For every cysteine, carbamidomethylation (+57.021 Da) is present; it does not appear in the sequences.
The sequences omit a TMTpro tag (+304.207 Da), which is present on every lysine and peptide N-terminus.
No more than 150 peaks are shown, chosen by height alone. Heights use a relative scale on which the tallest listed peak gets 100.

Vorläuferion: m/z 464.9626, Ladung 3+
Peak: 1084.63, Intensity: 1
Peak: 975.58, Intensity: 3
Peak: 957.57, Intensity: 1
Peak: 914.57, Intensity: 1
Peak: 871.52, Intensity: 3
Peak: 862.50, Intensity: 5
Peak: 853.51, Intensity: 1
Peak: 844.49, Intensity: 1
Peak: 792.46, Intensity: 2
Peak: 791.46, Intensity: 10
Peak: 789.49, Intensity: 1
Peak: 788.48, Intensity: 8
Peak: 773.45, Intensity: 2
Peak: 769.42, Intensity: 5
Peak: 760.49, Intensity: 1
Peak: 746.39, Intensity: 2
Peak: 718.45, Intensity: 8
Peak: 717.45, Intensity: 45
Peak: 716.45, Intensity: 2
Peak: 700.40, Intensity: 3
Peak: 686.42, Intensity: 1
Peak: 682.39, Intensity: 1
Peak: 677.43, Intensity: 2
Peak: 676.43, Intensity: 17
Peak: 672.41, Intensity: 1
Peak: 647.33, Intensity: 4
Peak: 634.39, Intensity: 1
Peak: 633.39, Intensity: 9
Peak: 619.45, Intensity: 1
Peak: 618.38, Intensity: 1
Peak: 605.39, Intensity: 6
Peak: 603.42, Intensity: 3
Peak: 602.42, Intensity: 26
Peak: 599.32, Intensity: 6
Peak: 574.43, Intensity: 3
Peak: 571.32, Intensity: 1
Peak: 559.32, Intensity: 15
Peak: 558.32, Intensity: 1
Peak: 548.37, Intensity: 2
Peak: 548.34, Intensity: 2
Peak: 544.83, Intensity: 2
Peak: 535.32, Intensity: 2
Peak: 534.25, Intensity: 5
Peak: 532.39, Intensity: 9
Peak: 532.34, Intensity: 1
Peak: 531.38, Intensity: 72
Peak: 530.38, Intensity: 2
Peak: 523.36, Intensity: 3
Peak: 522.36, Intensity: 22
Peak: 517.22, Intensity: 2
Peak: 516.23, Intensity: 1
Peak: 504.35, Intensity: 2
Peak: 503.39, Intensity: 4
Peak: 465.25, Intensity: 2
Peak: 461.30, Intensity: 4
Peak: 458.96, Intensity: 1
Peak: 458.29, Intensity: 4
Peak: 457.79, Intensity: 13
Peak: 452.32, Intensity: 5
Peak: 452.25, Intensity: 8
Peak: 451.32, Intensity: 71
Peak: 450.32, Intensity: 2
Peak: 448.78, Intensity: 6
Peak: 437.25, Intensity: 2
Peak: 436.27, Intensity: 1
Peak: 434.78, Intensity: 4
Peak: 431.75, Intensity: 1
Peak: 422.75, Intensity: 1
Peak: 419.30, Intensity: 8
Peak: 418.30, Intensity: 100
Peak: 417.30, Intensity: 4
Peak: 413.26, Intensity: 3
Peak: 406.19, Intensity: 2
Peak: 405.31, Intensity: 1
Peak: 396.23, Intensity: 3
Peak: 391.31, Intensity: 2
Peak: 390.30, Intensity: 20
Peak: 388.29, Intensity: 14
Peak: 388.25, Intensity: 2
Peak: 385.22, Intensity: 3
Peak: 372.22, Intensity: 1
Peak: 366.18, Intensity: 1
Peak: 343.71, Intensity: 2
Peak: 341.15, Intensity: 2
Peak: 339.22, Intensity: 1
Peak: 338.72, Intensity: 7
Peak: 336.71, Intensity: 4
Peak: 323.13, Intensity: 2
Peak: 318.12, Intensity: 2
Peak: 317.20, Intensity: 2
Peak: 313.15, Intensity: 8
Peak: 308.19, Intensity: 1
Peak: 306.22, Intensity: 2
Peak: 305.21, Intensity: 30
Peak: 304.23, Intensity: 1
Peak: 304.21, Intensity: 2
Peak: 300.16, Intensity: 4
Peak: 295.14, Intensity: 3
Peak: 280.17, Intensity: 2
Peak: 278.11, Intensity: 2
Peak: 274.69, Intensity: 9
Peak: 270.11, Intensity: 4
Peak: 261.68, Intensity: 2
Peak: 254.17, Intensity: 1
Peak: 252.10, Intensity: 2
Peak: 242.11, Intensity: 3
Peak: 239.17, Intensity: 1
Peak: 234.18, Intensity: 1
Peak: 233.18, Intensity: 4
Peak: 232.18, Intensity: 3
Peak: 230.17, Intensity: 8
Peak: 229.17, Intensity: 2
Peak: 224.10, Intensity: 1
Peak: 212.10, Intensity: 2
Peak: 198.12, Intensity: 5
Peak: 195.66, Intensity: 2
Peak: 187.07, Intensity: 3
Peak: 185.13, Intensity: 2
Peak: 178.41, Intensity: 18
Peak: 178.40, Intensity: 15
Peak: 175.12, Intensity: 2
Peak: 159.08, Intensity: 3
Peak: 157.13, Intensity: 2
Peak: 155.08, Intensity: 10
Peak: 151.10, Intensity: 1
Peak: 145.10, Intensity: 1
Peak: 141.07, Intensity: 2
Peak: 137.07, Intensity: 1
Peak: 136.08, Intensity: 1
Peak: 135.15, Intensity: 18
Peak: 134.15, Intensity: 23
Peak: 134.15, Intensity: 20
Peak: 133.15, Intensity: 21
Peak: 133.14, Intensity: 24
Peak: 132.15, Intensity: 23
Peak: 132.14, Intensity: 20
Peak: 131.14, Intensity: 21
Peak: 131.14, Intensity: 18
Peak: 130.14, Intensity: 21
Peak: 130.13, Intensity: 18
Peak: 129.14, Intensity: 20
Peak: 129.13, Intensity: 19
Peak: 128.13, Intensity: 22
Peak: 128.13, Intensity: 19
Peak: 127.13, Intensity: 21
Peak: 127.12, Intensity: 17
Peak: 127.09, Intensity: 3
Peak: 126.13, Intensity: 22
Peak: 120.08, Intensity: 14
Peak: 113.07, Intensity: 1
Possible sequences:
#1 ILADAT[Dehydrated]AK | high, 90%
Modified residues: dehydration on T6; Chemical formula: C51[13C]14H111N11[15N]4O17; Monoisotopic mass: 1391.8633 Da; Precursor error: +1.9 ppm; Matched intensity: 76%; From protein: Talin-1 (TLN1, Q9Y490); Position in protein: 862-869; Neutral mass: 1391.866 Da; Order not shown by the fragments: none
Peak labels:
mz,ion
451.32,y1+
522.36,y2+
261.68,y2++
605.39,y3+
676.43,y4+
338.72,y4++
791.46,y5+
396.23,y5++
862.50,y6+
431.75,y6++
975.58,y7+
418.30,b1+
531.38,b2+
602.42,b3+
717.45,b4+
788.48,b5+
871.52,b6+
504.35,y2-H2O+
773.45,y5-H2O+
844.49,y6-H2O+
422.75,y6-H2O++
957.57,y7-H2O+
853.51,b6-H2O+
390.30,a1+
503.39,a2+
574.43,a3+
760.49,a5+
458.96,precursor-H2O+++
127.09,int. AT[Dehydrated]-CO
137.07,int. AT[Dehydrated]-H2O
155.08,int. AT[Dehydrated]
157.13,int. LA-CO
159.08,int. AD-CO
185.13,int. LA
187.07,int. AD
252.10,int. DAT[Dehydrated]-H2O
270.11,int. DAT[Dehydrated]
300.16,int. LAD
341.15,int. ADAT[Dehydrated]
305.21,cleaved tag
126.13,reporter ion
127.12,reporter ion
127.13,reporter ion
128.13,reporter ion
128.13,reporter ion
129.13,reporter ion
129.14,reporter ion
130.13,reporter ion
130.14,reporter ion
131.14,reporter ion
131.14,reporter ion
132.14,reporter ion
132.15,reporter ion
133.14,reporter ion
133.15,reporter ion
134.15,reporter ion
134.15,reporter ion
135.15,reporter ion
306.22,cleaved tag isotope
339.22,y4++ isotope
391.31,a1+ isotope
419.30,b1+ isotope
452.32,y1+ isotope
523.36,y2+ isotope
532.39,b2+ isotope
603.42,b3+ isotope
677.43,y4+ isotope
718.45,b4+ isotope
789.49,b5+ isotope
792.46,y5+ isotope

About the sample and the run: The sample material stems from Homo sapiens. Proteins were subjected to digestion with trypsin. Fragmentation was carried out by HCD, with Orbitrap Fusion Lumos as the instrument.